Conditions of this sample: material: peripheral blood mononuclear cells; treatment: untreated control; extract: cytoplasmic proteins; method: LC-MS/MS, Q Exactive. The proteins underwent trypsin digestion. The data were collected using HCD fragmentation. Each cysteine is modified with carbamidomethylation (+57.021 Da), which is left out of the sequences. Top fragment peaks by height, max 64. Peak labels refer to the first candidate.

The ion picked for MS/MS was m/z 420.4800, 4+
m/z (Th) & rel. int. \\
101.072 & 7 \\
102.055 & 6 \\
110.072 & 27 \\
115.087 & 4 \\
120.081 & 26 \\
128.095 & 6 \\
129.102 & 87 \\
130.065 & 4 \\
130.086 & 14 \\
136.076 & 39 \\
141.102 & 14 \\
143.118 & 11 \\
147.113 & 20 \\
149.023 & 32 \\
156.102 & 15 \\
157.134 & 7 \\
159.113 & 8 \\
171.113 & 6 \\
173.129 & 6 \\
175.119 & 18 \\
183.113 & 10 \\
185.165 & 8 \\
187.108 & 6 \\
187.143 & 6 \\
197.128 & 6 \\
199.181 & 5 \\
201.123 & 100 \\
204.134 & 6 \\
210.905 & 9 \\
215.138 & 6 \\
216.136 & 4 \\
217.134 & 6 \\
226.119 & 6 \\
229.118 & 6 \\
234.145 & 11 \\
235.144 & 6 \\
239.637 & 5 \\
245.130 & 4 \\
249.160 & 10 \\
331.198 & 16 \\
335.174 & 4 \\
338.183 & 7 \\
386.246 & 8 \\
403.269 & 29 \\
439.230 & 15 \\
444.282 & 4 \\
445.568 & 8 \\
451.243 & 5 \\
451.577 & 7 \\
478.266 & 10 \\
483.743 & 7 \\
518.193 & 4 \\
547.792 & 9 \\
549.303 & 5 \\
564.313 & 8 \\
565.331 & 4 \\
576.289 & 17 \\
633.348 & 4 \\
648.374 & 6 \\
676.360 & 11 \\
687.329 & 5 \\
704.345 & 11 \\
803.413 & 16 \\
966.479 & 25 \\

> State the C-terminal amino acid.
Arginine, R.

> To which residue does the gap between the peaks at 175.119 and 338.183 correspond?
Gap: 163.064 | Match: tyrosine (Y) | Residue mass: 163.063

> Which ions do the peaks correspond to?
y1 +R = 175.12, y2 +Y = 338.18, y3 +T = 439.23, y4 +H = 576.29, y5 +Q = 704.35, y6 +V = 803.41, y7 +Y = 966.48, y7²⁺ = 483.74, y8²⁺ +K = 547.79, y11²⁺ +SGL = 676.36, y11³⁺ = 451.24, b2 +DI = 229.12, a2 = 201.12, imm(Q) = 101.07, imm(H) = 110.07, imm(Y) = 136.08, y11³⁺+i = 451.58

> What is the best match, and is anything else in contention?
DIVSGLKYVQHTYR (secure)

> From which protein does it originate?
Rho GDP-dissociation inhibitor 2 (ARHGDIB, P52566), residues 118 to 131.

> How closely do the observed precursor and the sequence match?
From the calculated m/z, 420.4782, an error of +4.2 ppm follows.

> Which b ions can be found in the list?
b2.